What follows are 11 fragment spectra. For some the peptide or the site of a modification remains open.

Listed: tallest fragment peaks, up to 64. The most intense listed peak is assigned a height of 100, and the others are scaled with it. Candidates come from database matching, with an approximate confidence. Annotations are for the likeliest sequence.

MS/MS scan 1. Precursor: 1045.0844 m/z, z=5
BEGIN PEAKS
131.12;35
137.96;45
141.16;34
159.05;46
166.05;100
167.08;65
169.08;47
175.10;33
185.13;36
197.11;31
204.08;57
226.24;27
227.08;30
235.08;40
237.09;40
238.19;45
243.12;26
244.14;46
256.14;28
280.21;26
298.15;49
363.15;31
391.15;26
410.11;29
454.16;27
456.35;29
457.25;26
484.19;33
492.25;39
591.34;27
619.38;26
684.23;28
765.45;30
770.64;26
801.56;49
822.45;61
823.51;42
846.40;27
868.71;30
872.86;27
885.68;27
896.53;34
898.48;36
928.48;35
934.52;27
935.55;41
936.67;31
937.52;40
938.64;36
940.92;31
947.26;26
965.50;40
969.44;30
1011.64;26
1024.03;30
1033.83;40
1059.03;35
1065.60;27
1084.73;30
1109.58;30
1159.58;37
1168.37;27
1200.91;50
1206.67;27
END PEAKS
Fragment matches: no assignments
Top hit: unassigned

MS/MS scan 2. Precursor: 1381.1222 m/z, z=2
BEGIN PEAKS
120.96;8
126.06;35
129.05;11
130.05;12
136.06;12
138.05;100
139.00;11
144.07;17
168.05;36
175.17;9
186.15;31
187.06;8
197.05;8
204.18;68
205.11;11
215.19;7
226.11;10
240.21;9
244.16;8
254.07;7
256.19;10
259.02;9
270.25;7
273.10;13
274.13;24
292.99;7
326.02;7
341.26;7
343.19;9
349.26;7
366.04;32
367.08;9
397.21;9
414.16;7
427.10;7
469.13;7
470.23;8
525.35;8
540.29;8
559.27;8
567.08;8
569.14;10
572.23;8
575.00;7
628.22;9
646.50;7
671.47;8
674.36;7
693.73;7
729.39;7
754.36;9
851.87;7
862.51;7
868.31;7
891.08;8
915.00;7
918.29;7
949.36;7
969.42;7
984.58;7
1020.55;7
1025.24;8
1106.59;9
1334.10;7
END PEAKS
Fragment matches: no assignments
Top hit: no confident match

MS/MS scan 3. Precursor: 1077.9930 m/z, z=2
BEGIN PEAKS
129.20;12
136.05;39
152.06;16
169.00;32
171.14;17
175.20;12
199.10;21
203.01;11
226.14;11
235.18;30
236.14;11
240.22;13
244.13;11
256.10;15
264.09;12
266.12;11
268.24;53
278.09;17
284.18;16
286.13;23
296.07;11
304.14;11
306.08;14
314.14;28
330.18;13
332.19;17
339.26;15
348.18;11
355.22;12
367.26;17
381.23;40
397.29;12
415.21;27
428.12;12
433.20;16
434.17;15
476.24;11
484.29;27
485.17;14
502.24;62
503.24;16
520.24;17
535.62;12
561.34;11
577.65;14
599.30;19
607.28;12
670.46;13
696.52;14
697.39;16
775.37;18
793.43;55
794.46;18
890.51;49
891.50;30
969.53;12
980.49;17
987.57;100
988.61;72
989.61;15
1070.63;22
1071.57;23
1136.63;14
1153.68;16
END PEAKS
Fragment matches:
- y9, 987.57
- y9+i, 988.61
- b5-H2O, 502.24
- y7, 793.43
- y8, 890.51
- y3, 381.23
- y8+i, 891.50
- b3-H2O, 314.14
- b4-H2O, 415.21
- y10-H3PO4 or b11-H3PO4, 1070.63
- b2-H2O, 199.10
- y5 or b6-H2O, 599.30
- y7+i, 794.46
- b5, 520.24
- b3, 332.19
- b5-H2O+i, 503.24
- y2, 284.18
- b4, 433.20
- y6, 696.52
- y1-H2O, 129.20
- b10-H2O or y9-H2O, 969.53
- y2-H2O, 266.12
- a3, 304.14
Top hit: [+42.0106]-SSDTSPAVVTT[+79.9663]PPPPSMPHK
Match confidence: fair
Alternatives: [+42.0106]-SSDTSPAVVT[+79.9663]TPPPPSMPHK, speculative; [+42.0106]-SSDTS[+79.9663]PAVVTTPPPPSMPHK, speculative

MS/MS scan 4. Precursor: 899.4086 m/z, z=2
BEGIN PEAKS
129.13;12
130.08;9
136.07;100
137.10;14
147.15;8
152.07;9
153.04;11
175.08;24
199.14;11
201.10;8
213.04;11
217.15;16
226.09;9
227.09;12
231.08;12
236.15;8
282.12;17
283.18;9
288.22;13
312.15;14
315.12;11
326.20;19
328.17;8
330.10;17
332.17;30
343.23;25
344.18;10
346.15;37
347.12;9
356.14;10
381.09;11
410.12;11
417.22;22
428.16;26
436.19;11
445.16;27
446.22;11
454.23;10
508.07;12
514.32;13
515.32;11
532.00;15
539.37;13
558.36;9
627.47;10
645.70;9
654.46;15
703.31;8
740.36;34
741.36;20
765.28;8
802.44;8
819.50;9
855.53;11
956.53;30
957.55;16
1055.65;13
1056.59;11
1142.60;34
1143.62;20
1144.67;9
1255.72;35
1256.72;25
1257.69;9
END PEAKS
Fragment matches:
- b3-H3PO4, 346.15
- y13, 1255.72
- y12, 1142.60
- y8, 740.36
- y10, 956.53
- b4-H3PO4, 445.16
- y13+i, 1256.72
- y3, 343.23
- y1, 175.08
- y12+i, 1143.62
- y8+i, 741.36
- y3-NH3, 326.20
- b2-H3PO4, 217.15
- y10+i, 957.55
- y5, 539.37
- y11, 1055.65
- y9, 855.53
- b4-H3PO4+i, 446.22
- y11+i, 1056.59
- b2, 315.12
- b5-H3PO4, 558.36
Top hit: S[+79.9663]M[+15.9949]EVLSVTDGGSPVPAR
Match confidence: firm

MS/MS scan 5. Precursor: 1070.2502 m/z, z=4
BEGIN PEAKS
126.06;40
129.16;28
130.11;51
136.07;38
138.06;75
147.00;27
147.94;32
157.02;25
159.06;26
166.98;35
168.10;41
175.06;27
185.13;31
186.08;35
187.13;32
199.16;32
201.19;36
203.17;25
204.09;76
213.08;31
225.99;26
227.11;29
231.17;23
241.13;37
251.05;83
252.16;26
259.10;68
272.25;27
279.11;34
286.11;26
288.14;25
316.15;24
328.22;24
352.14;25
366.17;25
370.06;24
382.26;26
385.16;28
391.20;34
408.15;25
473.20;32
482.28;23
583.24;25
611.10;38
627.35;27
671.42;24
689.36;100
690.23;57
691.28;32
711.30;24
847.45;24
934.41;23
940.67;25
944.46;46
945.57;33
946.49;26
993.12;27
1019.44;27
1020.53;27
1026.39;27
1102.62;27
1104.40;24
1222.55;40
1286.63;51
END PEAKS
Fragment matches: no assignments
Top hit: no peptide assigned

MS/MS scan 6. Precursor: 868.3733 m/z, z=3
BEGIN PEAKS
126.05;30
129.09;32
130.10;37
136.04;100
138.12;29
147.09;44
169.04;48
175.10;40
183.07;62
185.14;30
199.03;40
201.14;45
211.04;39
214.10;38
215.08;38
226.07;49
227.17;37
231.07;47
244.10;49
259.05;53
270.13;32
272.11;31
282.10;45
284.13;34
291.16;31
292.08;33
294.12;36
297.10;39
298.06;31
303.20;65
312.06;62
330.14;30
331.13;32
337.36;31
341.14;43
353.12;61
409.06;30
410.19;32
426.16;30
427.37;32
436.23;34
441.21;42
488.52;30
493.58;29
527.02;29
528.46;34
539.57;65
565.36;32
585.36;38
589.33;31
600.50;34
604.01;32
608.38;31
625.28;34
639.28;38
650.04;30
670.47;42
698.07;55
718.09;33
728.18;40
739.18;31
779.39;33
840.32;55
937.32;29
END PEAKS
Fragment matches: no assignments
Top hit: none found

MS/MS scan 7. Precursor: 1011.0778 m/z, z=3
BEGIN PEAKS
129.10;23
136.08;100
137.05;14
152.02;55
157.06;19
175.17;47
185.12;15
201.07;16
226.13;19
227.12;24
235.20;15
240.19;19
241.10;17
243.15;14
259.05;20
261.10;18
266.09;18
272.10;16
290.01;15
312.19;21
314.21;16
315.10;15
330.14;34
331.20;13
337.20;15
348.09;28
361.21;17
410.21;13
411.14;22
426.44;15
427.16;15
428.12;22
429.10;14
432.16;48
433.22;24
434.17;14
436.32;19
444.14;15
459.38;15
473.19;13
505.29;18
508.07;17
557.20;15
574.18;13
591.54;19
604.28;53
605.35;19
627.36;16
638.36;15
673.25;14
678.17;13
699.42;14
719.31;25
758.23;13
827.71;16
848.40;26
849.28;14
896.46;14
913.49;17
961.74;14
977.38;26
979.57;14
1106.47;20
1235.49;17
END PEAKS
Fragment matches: no assignments
Top hit: no reliable match

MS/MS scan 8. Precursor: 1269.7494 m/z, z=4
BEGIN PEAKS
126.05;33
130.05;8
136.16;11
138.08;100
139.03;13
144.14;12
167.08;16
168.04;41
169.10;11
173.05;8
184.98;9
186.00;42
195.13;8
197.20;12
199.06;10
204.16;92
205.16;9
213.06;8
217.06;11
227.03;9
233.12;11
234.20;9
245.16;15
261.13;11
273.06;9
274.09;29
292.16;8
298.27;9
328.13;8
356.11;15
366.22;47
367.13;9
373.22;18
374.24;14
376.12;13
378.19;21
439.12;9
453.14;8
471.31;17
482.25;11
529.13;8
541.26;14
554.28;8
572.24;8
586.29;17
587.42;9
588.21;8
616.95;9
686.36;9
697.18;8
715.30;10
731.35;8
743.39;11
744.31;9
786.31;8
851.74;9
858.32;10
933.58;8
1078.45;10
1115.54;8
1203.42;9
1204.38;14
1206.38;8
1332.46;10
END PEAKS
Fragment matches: no assignments
Top hit: not identified

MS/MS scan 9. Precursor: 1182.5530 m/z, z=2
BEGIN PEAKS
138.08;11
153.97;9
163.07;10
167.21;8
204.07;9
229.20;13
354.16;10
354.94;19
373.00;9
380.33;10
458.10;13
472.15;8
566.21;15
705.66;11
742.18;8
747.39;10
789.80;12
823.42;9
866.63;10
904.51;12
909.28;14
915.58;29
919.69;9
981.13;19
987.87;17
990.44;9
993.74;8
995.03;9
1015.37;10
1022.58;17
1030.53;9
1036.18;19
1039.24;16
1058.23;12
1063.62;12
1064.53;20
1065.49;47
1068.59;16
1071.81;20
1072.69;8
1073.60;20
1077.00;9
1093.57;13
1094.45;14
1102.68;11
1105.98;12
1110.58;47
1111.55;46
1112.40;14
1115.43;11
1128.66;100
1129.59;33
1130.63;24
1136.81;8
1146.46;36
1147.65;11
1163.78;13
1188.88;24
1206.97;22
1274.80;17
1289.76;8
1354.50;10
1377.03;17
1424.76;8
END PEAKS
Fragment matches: no assignments
Top hit: no peptide assigned

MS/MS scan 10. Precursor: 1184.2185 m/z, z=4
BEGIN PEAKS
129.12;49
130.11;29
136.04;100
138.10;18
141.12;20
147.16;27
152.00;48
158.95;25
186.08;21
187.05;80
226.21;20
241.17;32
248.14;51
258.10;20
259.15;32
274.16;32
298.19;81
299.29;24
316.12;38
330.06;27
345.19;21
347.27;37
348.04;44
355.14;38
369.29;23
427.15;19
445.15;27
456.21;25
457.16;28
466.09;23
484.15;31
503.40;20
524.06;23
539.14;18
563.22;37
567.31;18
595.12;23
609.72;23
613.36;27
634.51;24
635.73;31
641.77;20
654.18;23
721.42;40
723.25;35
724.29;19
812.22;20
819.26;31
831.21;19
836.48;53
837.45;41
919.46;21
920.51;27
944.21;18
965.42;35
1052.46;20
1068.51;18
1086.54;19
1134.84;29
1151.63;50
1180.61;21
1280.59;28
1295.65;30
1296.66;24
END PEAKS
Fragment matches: no assignments
Top hit: not identified

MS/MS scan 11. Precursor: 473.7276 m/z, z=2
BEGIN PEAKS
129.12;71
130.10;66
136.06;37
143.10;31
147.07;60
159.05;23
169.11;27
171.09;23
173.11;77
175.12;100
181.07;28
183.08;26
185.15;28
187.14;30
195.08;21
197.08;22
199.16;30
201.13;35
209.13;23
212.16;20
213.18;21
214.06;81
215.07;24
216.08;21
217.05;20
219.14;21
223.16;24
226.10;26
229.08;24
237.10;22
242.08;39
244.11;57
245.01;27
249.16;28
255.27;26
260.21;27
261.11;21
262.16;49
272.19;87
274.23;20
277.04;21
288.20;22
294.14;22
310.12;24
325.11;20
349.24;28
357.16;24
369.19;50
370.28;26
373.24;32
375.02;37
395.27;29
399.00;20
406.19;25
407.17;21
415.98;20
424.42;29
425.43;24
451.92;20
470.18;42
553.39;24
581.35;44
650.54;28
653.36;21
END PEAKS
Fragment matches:
- y1, 175.12
- y2, 272.19
- a2, 173.11
- y3, 369.19
- y4, 470.18
- b2, 201.13
- y6^2, 373.24
- b2-H2O, 183.08
Top hit: AEM[+15.9949]QTPPR at M+1
Match confidence: good

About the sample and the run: The biological source of the sample is Mus musculus. Analysis was carried out on Orbitrap Fusion Lumos. Low-resolution MS/MS; allow 0.5 m/z on fragment masses.